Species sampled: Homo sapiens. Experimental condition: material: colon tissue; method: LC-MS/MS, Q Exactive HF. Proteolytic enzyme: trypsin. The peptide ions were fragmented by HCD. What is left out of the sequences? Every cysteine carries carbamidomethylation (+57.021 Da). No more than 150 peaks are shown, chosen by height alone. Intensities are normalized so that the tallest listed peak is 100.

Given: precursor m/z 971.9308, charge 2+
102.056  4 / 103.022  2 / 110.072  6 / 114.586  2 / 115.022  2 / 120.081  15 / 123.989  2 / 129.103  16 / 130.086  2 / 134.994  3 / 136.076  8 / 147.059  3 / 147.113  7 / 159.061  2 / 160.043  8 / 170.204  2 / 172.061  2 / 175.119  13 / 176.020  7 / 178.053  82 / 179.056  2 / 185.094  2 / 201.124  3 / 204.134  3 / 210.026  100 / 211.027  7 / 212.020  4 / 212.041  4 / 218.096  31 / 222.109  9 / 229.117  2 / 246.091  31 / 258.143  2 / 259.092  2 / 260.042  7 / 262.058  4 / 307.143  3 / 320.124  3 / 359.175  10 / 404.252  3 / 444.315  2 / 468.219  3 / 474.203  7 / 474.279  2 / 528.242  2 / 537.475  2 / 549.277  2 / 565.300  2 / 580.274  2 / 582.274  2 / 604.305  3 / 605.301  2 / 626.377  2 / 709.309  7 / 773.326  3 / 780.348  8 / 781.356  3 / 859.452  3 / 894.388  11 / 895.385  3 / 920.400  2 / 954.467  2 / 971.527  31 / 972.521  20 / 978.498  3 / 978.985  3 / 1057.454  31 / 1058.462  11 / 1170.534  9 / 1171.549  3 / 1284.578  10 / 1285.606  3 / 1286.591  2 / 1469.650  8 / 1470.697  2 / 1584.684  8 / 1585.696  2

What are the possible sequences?
#1 (+43.01)-MALDGQNIYNACCTLR | secure

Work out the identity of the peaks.
136.076: immonium Y, 147.059: a1, 175.119: y1, 218.096: a2, 246.091: b2, 359.175: b3, 474.203: b4, 549.277: y4, 709.309: y5, 773.326: b7, 780.348: y6, 781.356: y6 iso1, 894.388: y7, 895.385: y7 iso1, 1057.454: y8, 1058.462: y8 iso1, 1170.534: y9, 1284.578: y10, 1469.650: y12, 1584.684: y13, 1585.696: y13 iso1